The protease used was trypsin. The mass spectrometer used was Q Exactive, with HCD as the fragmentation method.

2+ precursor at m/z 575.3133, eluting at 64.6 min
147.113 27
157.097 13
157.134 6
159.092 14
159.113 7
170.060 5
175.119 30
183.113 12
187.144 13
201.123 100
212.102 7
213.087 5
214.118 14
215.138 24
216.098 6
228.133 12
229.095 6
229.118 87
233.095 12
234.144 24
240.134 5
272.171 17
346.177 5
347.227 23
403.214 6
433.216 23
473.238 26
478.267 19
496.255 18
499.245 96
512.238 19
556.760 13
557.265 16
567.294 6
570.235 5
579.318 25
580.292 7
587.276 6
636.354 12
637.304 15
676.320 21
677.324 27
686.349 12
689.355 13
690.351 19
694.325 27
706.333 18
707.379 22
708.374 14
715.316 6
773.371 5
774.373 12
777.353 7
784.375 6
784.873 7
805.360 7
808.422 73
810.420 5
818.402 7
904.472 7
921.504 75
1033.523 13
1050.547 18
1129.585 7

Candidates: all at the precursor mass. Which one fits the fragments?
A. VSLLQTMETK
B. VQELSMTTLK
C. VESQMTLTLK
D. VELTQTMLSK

D

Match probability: 99%
Fragment assignments: y1 147.113, y2 234.144, y3 347.227, y4 478.267, y5 579.318, y6 707.379, y7 808.422, y8 921.504, y9 1050.547, b2 229.118, y6-NH3 690.351, y8-NH3 904.472, y9-NH3 1033.523, a2 201.123, int. LT-CO 187.144, int. LT 215.138, int. TM 233.095, int. TML 346.177